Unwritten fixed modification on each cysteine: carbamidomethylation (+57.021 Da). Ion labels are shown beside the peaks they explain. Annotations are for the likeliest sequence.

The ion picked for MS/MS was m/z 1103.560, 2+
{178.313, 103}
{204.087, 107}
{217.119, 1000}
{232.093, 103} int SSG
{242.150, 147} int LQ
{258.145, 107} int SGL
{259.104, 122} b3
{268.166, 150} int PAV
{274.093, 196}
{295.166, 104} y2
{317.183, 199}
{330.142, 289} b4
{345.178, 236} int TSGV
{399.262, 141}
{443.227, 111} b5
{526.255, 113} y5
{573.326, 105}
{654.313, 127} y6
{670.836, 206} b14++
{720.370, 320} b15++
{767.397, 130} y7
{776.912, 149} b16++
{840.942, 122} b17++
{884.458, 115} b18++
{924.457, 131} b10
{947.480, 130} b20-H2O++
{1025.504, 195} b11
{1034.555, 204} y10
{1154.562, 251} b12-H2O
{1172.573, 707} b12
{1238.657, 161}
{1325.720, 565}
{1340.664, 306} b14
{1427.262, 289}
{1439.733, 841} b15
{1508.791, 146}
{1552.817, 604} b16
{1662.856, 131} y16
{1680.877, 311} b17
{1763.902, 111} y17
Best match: NSGALTSGVHTFPAVLQSSGLY
Conf.: confident, 99%
Matched intensity: 69%
Cleavages seen: 13 of 21
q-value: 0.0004
Precursor neutral mass: 2205.105 Da
Order not fixed by the main ion series: N1-G3, S7-H10, P13-A14, S19-G20, L21-Y22

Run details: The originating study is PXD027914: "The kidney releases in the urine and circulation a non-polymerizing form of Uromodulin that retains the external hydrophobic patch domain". The sample comes from Homo sapiens. Sample details: method: Orbitrap Fusion Lumos, chymotrypsin digest, EThcD. For digestion, chymotrypsin was used. Fragmentation mode: HCD.